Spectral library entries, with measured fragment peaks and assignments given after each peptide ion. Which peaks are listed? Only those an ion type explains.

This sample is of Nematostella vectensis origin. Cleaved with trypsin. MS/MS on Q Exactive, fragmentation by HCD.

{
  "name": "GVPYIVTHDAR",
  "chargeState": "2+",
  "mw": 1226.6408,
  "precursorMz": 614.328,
  "mz": [86.097, 110.072, 129.102, 136.076, 157.097, 175.119, 197.128, 201.122, 233.128, 246.156, 254.150, 261.123, 361.182, 374.207, 406.223, 473.275, 487.755, 498.243, 530.295, 536.283, 599.290, 698.357, 730.410, 811.440, 974.503, 1071.550],
  "h": [30, 9, 54, 9, 8, 10, 5, 4, 53, 61, 4, 62, 5, 28, 12, 5, 10, 10, 4, 100, 35, 44, 6, 38, 16, 15],
  "assignment": ["Imm-L/I", "Imm-H", "a(2)", "Imm-Y", "b(2)", "y(1)", "int VP", "int VT", "int PY-CO", "y(2)", "b(3)", "int PY", "y(3)", "int PYI", "y(7)^2", "int VPYI", "y(8)^2", "y(4)", "b(5)", "y(9)^2", "y(5)", "y(6)", "b(7)", "y(7)", "y(8)", "y(9)"]
}
Reliability: confident, 99%